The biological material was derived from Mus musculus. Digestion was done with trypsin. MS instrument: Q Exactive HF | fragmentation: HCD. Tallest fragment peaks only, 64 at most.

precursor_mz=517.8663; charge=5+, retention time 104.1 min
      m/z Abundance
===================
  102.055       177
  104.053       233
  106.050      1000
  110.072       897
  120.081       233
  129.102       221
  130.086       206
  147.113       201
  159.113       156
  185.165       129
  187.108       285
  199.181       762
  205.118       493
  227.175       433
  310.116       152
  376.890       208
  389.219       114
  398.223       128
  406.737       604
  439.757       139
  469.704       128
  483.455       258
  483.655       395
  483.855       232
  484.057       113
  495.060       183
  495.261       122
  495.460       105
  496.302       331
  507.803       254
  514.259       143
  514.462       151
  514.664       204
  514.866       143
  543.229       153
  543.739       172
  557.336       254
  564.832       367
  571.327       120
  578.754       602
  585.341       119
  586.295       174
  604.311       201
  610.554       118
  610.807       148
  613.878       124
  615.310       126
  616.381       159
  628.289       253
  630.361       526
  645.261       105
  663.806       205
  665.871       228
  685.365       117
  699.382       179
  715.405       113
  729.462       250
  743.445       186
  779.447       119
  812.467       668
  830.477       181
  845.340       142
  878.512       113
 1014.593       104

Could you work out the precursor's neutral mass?
The value is 2584.295 Da, the product of (m/z − 1.00728) and 5.

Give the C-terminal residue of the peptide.
Lysine, symbol K.

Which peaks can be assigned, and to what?
imm(E): 102.06
imm(M): 104.05
imm(H): 110.07
imm(F): 120.08
y1-H2O: 129.10
y1-NH3: 130.09
y1: 147.11
b3: 310.12
y9^3: 376.89
int(FAVA): 389.22
y7^2: 439.76
b8^2: 469.70
y20^5: 483.46
y20^5 13C: 483.66
y20^5 13C2: 483.86
y20^5 13C3: 484.06
y8^2: 496.30
parent-H2O^5: 514.26
parent-NH3^5: 514.46
parent-NH3^5 13C: 514.66
parent-NH3^5 13C2: 514.87
b9^2: 543.23
y9^2: 564.83
b10^2: 578.75
y5: 616.38
b11^2: 628.29
y10^2: 630.36
b12^2: 663.81
y11^2: 665.87
y12^2: 715.41
y6: 779.45
y7: 878.51

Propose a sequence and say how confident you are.
* DGHLDRDEFAVAMHLVYRALEK, 99%
Another precursor seems to contribute: GHYTEGAELVDAVLDVVRK, charge 4, m/z 518.53; its peaks: b6 645.26, y6 729.46, b8 845.34, y9 1014.59